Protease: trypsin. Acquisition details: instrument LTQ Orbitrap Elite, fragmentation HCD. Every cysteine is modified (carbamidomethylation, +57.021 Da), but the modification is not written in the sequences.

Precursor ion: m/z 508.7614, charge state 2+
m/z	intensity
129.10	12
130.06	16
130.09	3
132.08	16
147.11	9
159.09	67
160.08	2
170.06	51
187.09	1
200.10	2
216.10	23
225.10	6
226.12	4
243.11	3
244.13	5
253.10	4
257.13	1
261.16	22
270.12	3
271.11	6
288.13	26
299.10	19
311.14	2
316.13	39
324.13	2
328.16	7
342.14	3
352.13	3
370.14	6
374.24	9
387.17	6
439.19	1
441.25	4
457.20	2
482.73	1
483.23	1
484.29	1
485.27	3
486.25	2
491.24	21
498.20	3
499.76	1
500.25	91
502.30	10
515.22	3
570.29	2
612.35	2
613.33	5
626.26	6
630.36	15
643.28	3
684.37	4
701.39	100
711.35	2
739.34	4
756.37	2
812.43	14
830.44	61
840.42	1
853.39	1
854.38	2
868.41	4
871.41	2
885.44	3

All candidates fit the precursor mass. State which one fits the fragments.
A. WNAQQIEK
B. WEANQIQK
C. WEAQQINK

C, sequence WEAQQINK. The b and y ion matches total 2 for A, 6 for B and 12 for C.

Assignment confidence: 99%
Assignments: 129.10 is y1-H2O, 130.09 is y1-NH3, 147.11 is y1, 159.09 is imm(W), 200.10 is internal-AQ, 244.13 is y2-NH3, 257.13 is internal-QQ, 261.16 is y2, 288.13 is a2, 316.13 is b2, 328.16 is internal-AQQ, 374.24 is y3, 387.17 is b3, 441.25 is internal-AQQI, 457.20 is internal-EAQQ, 485.27 is y4-NH3, 498.20 is b4-NH3, 499.76 is precursor-H2O^2, 500.25 is precursor-NH3^2, 502.30 is y4, 515.22 is b4, 613.33 is y5-NH3, 626.26 is b5-NH3, 630.36 is y5, 643.28 is b5, 684.37 is y6-NH3, 701.39 is y6, 739.34 is b6-NH3, 756.37 is b6, 812.43 is y7-H2O, 830.44 is y7, 853.39 is b7-NH3